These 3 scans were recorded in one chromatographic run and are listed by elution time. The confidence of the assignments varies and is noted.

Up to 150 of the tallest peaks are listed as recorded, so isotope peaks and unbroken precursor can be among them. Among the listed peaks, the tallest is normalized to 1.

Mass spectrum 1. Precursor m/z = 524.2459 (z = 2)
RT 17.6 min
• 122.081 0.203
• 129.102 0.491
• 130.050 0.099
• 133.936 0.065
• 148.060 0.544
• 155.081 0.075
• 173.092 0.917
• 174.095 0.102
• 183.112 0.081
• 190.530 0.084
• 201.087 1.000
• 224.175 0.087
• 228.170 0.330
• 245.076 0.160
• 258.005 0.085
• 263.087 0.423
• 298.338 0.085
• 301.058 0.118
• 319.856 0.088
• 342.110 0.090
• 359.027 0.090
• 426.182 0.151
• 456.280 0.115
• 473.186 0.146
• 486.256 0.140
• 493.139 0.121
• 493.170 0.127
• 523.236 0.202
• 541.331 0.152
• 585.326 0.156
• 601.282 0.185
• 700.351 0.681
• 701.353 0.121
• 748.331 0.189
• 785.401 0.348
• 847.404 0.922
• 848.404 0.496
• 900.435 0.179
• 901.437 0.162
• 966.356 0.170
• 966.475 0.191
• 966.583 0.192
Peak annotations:
130.050 y1-H2O+
148.060 y1+
173.092 a2+
174.095 a2+ isotope
201.087 b2+
228.170 int VK
245.076 y2-H2O+
263.087 y2+
456.280 int VKID
473.186 int IDED
486.256 int KIDE
541.331 b5+
748.331 y6+
785.401 b7+
847.404 y7+
848.404 y7+ isotope
900.435 b8+
901.437 b8+ isotope
Peptide call: AEVKIDEDE
Assignment confidence: 85%
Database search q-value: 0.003

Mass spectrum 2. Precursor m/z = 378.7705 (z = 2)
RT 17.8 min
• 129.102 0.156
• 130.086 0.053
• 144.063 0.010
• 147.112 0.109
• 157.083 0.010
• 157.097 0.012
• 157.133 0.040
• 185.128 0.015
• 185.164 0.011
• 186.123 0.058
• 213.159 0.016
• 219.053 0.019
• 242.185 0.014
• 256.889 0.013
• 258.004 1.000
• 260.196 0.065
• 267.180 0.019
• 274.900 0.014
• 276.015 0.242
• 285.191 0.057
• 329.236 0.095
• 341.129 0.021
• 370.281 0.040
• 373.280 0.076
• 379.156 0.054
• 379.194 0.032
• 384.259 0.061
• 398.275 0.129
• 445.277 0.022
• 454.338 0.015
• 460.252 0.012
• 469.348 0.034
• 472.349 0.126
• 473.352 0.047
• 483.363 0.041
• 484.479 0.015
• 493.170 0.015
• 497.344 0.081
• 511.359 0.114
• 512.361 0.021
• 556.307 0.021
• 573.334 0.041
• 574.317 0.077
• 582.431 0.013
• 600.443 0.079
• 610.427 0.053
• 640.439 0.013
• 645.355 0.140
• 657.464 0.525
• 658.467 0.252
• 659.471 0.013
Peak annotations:
129.102 a2+
130.086 y1-NH3+
147.112 y1+
157.097 b2+
185.164 int VI-CO
186.123 int GK
213.159 int VI
242.185 y2-H2O+
260.196 y2+
267.180 b3-H2O+
285.191 b3+
329.236 y6++
373.280 y3+
384.259 b4+
398.275 int GKVI
454.338 y4-H2O+
469.348 a5+
472.349 y4+
473.352 y4+ isotope
497.344 b5+
582.431 a6+
600.443 y5+
610.427 b6+
640.439 y6-NH3+
657.464 y6+
658.467 y6+ isotope
659.471 y6+ 2nd isotope
Peptide call: VGKVILK
Assignment confidence: 95%
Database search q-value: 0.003

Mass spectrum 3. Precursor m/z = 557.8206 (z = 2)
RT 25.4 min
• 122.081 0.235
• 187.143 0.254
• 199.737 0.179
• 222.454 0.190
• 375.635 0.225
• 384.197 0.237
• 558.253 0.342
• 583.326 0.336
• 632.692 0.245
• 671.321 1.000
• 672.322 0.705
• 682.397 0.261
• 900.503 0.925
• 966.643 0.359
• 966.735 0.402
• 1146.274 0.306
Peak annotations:
187.143 a2+
583.326 y5+
682.397 y6+
900.503 y8+
Peptide call: TIAFVSHALR
Assignment confidence: 80%

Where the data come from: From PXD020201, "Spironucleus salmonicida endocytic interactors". Taxonomy: Spironucleus salmonicida. Experimental condition: extract: native anti-HA co-immunoprecipitation eluate. For digestion, trypsin was used. MS instrument: Orbitrap Fusion Lumos.